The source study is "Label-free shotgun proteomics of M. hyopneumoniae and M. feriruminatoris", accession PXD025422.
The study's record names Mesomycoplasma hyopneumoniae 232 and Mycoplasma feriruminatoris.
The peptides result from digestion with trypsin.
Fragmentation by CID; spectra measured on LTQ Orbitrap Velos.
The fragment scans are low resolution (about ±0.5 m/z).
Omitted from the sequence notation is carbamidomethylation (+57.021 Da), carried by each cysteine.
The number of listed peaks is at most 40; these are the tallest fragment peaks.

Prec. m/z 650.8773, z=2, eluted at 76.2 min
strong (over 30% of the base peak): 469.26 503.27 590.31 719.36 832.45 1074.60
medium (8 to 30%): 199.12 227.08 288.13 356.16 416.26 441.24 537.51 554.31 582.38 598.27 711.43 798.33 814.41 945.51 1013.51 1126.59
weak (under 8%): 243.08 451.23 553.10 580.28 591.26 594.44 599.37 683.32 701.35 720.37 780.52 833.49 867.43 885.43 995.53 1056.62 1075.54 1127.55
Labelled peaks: 199.12 [a2] | 227.08 [b2] | 288.13 [y2] | 356.16 [b3] | 416.26 [y3] | 441.24 [a4] | 451.23 [b4-H2O] | 469.26 [b4] | 503.27 [y4] | 554.31 [a5] | 582.38 [b5] | 590.31 [y5] | 591.26 [y5 13C] | 594.44 [y10++] | 683.32 [a6] | 701.35 [y6-H2O] | 711.43 [b6] | 719.36 [y6] | 720.37 [y6 13C] | 780.52 [b7-H2O] | 798.33 [b7] | 814.41 [y7-H2O] | 832.45 [y7] | 833.49 [y7 13C] | 867.43 [b8-H2O] | 885.43 [b8] | 945.51 [y8] | 995.53 [b9-H2O] | 1013.51 [b9] | 1056.62 [y9-H2O] | 1074.60 [y9] | 1075.54 [y9 13C] | 1126.59 [b10] | 1127.55 [b10 13C]
Best match: LIEILESSQIR
Confidence: firm
Modifications: none; Mass error: +0.2 ppm; Protein match: Large ribosomal subunit protein bL19 (rplS, Q601V5); Protein positions: 5-15